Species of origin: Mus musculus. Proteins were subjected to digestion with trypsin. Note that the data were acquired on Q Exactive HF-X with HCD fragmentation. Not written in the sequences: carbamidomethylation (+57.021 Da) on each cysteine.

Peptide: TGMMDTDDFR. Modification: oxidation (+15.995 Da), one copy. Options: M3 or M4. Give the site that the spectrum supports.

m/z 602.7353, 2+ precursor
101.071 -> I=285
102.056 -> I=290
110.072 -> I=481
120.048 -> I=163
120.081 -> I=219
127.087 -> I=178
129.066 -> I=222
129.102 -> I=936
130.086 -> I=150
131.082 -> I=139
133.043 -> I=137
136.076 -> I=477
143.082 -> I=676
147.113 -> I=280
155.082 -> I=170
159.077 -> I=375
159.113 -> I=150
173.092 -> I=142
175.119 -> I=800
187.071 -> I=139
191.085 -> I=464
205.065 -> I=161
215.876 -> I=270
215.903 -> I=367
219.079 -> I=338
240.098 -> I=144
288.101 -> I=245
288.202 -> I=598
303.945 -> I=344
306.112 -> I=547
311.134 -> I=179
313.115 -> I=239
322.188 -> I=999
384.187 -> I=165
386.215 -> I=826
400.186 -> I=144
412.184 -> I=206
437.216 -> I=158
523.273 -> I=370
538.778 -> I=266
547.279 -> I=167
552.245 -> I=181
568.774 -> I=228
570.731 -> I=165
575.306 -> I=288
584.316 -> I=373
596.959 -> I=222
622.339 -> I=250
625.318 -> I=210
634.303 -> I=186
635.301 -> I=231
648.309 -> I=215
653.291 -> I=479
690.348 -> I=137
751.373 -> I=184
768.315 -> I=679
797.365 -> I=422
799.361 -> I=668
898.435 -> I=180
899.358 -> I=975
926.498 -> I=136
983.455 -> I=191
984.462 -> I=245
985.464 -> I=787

The ions b3 at 306.112 and y7 at 899.358 fit M3 and not M4. Site = M3; peptide = TGM(+15.99)MDTDDFR.

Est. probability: 99%
Peak labels: 120.08 = imm(F), 131.08 = a2, 159.08 = b2, 175.12 = y1, 288.10 = b3-H2O, 306.11 = b3, 322.19 = y2, 437.22 = y3, 552.25 = y4, 653.29 = y5, 768.32 = y6, 899.36 = y7